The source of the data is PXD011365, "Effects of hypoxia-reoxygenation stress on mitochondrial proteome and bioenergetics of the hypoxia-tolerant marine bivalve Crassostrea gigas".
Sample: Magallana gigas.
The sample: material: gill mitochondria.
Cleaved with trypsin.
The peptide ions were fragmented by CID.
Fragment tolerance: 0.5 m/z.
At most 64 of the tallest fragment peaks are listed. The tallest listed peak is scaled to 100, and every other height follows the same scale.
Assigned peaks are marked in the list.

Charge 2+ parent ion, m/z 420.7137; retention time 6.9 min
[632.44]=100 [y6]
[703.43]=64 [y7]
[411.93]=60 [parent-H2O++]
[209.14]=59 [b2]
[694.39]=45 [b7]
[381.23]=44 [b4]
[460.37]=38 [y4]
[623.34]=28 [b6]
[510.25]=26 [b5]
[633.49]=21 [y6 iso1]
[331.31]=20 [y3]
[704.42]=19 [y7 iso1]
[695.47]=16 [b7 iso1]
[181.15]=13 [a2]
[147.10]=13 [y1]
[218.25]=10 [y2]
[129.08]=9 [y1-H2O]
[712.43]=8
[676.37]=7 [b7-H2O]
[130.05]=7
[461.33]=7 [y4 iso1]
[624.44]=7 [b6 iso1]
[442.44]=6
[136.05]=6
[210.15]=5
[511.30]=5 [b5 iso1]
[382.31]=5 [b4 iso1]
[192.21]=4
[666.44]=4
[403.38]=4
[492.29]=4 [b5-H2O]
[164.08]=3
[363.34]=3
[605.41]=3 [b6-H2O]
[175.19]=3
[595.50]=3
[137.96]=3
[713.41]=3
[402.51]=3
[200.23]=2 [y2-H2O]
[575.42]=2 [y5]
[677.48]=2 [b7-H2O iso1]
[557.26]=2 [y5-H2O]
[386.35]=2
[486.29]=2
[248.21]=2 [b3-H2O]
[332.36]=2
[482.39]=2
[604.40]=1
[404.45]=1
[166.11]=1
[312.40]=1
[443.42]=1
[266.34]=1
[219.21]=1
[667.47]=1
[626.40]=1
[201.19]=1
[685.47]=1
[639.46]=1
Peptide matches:
1. HAGDELAK | 0.99
PTMs: none
Formula: C35H57N11O13
Calculated mass: 839.4137 Da
Observed mass: 839.413 Da
Residues whose order the peaks leave open: none